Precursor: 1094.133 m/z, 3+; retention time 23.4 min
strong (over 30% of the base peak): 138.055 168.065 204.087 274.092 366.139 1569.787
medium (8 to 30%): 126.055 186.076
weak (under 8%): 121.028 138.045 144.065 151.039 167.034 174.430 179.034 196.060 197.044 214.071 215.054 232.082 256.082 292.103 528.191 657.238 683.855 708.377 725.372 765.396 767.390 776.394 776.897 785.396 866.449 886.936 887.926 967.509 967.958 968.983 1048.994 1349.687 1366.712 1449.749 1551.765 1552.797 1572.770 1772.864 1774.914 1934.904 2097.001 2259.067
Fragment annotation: 138.06 HexNAc fragment oxonium, 144.07 HexNAc fragment oxonium, 168.07 HexNAc-2H2O oxonium, 186.08 HexNAc-H2O oxonium, 204.09 HexNAc oxonium, 274.09 NeuAc-H2O oxonium, 292.10 NeuAc oxonium, 366.14 HexHexNAc oxonium, 528.19 Hex2HexNAc oxonium, 657.24 HexHexNAcNeuAc oxonium, 683.86 Y0^2, 708.38 y6, 765.40 y7, 785.40 Y1^2, 866.45 y8, 886.94 Y2^2, 967.51 y9, 967.96 Y3^2, 1048.99 Y4^2, 1366.71 Y0, 1569.79 Y1, 1772.86 Y2, 1934.90 Y3, 2097.00 Y4, 2259.07 Y5
Likeliest peptide: VVN(HexNAc4Hex5NeuAc1)STTGPGEHLR, probability 0.90
Chemical formula: C130H214N24O73
Monoisotopic mass: 3279.3771 Da
Bond coverage: 4 of 12
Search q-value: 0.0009
Taxon: Homo sapiens
Order not shown by the fragments: V1-S4, P8-R13

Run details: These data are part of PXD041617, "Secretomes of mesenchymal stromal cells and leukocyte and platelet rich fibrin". In terms of species, the sample is from Homo sapiens. The sample: material: L-PRF conditioned medium; extract: conditioned medium, 3 kDa ultrafiltration. Enzyme: trypsin. Run on LTQ Orbitrap Elite, fragmented with HCD.